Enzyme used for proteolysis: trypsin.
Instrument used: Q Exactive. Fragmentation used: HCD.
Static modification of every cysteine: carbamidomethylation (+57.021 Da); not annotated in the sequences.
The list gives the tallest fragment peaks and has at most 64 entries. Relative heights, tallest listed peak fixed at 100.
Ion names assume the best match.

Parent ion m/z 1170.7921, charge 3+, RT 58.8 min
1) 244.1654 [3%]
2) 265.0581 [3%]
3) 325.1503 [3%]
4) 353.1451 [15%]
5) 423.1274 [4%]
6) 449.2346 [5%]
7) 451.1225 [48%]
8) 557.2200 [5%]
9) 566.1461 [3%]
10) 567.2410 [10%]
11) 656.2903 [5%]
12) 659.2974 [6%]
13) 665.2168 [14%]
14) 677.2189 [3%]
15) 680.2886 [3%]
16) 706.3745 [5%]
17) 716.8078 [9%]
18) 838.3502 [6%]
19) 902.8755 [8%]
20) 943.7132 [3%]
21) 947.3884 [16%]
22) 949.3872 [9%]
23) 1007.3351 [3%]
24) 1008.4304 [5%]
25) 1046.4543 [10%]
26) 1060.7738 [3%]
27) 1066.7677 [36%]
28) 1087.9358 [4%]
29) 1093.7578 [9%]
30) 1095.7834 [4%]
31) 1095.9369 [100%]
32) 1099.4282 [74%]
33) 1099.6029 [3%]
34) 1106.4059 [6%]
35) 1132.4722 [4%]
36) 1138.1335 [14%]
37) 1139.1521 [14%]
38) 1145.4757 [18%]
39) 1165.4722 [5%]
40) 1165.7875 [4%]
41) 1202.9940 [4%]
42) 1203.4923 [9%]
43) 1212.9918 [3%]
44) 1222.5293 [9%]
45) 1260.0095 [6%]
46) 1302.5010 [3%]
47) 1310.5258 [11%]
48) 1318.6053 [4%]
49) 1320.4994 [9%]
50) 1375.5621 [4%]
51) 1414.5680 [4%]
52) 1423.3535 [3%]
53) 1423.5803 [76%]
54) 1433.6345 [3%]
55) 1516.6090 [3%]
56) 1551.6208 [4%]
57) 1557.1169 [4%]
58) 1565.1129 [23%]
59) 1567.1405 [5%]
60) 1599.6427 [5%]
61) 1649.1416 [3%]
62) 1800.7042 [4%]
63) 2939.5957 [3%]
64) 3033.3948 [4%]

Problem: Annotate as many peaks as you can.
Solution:
947.3884  y(7)
1046.4543  y(8) +V
659.2974  y(10)^2 +RD
716.8078  y(11)^2 +D
838.3502  y(13)^2 +QD
902.8755  y(14)^2 +E
1095.9369  y(17)^2 +PCE
1145.4757  y(18)^2 +V
1202.9940  y(19)^2 +D
1260.0095  y(20)^2 +N
1310.5258  y(21)^2 +T
1423.5803  y(23)^2 +PE
1516.6090  y(25)^2 +GE
1099.4282  y(27)^3 +PS[Phospho]
665.2168  b(6)
1106.4059  b(10)
1320.4994  b(12) +DV
1414.5680  y(23)-18^2
1599.6427  y(27)-98^2
567.2410  b(6)-98
1008.4304  b(10)-98
1222.5293  b(12)-98
1302.5010  b(12)-18
1138.1335  parent-98^3
265.0581  internal-PS[Phospho]
451.1225  internal-PS[Phospho]GE
557.2200  internal-PETND
656.2903  internal-PETNDV
677.2189  internal-PS[Phospho]GEPE
1203.4923  y(19)^2 13C

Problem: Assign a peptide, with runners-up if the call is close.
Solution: DVPS[Phospho]GEPETNDVPCEEQDDRDVPCEEQER [99%]